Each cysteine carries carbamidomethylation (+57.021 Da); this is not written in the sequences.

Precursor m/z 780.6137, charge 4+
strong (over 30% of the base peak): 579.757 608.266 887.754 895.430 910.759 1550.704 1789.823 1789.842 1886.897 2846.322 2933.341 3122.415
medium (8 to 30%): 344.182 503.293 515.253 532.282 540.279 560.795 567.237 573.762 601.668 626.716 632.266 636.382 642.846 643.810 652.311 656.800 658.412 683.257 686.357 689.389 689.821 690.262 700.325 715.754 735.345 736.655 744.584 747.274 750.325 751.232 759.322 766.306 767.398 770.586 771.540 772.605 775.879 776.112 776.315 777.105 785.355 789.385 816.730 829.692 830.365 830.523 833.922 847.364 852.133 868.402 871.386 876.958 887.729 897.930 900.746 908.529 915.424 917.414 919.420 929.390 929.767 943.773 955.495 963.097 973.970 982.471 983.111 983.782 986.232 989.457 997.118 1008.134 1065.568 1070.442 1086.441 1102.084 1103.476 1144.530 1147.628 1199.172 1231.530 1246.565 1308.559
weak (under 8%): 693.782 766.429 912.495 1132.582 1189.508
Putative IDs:
* WSVSGDREDAAGVPDAPSHFQHTAGLVFK with a calcium ion in place of two protons (+37.947 Da) (unlocalised) (0.40)
Observed mass: 3118.426 Da
Labelled peaks: 2846.322 [y27]; 2933.341 [y28]; 1789.842 [y16]; 895.430 [y16^2]; 1231.530 [b12]; 1147.628 [y10]; 1086.441 [b10-17]; 1103.476 [b10]; 686.357 [y12^2]; 868.402 [y24^3]; 642.846 [y11^2]; 776.112 [prec-18^4]; 656.800 [b13-18^2]; 917.414 [b8]; 632.266 [b6]

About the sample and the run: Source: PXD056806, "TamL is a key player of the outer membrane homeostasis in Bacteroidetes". Origin (species): Flavobacterium johnsoniae. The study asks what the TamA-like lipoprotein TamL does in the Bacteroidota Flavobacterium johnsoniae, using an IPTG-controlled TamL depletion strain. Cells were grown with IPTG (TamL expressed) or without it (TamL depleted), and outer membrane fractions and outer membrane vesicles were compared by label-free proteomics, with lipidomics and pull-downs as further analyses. Conditions of this sample: medium: CYE medium. Digestion: trypsin. Spectrometer: timsTOF Pro.